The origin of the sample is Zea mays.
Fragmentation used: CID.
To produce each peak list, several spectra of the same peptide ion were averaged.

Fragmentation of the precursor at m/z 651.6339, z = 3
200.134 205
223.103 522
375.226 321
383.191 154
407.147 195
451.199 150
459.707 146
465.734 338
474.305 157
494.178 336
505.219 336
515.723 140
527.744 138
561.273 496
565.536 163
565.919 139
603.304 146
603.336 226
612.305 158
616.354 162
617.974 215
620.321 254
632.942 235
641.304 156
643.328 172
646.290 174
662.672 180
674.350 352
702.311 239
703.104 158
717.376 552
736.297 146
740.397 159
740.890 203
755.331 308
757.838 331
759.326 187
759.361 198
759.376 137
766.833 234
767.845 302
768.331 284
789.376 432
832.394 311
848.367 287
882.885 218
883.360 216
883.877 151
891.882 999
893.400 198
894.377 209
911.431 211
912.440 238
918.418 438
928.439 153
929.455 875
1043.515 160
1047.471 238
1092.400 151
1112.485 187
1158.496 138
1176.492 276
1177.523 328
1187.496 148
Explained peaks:
  891.882 y14^2+
  561.273 y4
  918.418 y7
  789.376 y6
  674.350 y5
  494.178 SYEN internal
  757.838 y12-18^2+
  848.367 y13^2+
  1176.492 y9
  702.311 y11^2+
  1047.471 y8
  766.833 y12^2+
  882.885 y14-18^2+
  883.360 y14-17^2+
  759.361 b7-18
  407.147 YEN internal
  883.877 y14-17^2+ isotope
  451.199 y7-17^2+
  459.707 y7^2+
  515.723 y8-17^2+
  565.919 y13^3+
  1158.496 y9-18
Possible peptides:
#1 GLSYENLEEEDLYHNK - 0.99
PTMs: none; Calculated mass: 1951.8800 Da; Bonds covered: 10 of 15; Stretches of unproven order: G1-L2, N6-L7, Y13-K16